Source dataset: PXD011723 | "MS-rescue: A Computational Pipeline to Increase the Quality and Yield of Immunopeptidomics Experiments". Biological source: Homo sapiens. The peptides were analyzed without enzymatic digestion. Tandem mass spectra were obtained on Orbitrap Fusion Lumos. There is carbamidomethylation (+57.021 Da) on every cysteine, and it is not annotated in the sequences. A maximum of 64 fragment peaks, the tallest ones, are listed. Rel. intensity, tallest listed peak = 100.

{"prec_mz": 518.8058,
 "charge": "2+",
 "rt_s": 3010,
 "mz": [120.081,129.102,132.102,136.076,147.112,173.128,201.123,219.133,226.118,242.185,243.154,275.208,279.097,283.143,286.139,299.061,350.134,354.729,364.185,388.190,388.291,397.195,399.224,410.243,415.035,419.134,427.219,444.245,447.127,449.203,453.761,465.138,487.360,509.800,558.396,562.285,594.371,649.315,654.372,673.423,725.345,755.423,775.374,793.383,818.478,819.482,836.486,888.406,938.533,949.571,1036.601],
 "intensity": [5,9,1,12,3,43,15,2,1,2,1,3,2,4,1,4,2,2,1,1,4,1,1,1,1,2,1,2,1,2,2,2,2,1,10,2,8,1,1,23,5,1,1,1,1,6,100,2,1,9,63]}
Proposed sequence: SLYDAVLKK, near certain
PTMs: none; Formula: C48H81N11O14; Precursor mass error: +0.6 ppm; Intensity explained: 83%; Bonds covered: 8 of 8; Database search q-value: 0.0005; Protein: Elongation factor-like GTPase 1 (EFL1, Q7Z2Z2); Residues: 303-311
Peak labels: y1-H2O 129.102; immonium Y 136.076; y1 147.112; a2 173.128; b2 201.123; internal LK 242.185; y2 275.208; internal YD 279.097; internal DAV 286.139; internal YDA 350.134; b3 364.185; y3 388.291; internal DAVL 399.224; internal YDAV 449.203; y4 487.360; precursor-H2O^2 509.800; y5 558.396; b6 649.315; y6 673.423; y7-H2O 818.478; y7 836.486; y8 949.571; precursor 1036.601